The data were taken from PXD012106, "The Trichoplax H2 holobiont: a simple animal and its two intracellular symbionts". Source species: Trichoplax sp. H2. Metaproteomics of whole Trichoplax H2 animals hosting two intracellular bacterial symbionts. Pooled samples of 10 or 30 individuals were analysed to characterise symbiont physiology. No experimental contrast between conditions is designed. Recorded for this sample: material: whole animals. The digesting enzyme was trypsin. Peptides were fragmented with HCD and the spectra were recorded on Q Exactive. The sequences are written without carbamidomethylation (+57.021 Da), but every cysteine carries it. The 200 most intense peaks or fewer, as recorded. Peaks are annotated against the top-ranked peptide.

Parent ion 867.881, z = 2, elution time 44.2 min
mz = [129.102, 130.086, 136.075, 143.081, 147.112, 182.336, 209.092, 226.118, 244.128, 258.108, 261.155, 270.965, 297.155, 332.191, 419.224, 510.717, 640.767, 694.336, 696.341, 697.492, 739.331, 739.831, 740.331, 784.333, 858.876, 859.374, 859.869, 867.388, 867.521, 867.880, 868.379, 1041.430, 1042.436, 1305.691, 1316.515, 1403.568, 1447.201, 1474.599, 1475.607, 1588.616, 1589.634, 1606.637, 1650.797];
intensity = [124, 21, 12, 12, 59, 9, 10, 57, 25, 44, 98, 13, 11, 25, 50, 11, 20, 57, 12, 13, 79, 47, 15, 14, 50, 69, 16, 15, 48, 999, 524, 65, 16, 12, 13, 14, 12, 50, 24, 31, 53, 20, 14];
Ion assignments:
* 147.112 = y1
* 261.155 = y2
* 332.191 = y3
* 419.224 = y4
* 694.336 = y7
* 739.331 = y13++
* 143.081 = b2
* 258.108 = b3
* 1041.430 = b9
* 1403.568 = b13
* 1474.599 = b14
* 129.102 = y1-H2O
* 130.086 = y1-NH3
* 244.128 = y2-NH3
* 858.876 = precursor-H2O++
* 859.374 = precursor-NH3++
* 867.880 = precursor++
* 136.075 = immonium Y
* 739.831 = y13++ M+1
* 740.331 = y13++ M+2
* 859.869 = precursor-NH3++ M+1
* 868.379 = precursor++ M+1
* 1042.436 = b9 M+1
* 1475.607 = b14 M+1
Rank 1: AADYYRGEDSTSSANK
P(correct): 0.90
Modifications: none; Elemental formula: C71H107N21O30; Theoretical neutral mass: 1733.7493 Da; Explained intensity: 87%; Backbone bonds with an ion: 7 of 15; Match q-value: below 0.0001; Protein match: Alpha-soluble NSF attachment protein (TRIADDRAFT_32131, B3SAL0); Position in protein: 149-164; Observed mass: 1733.747 Da; Order taken from the database: Y4-D9, S10-S12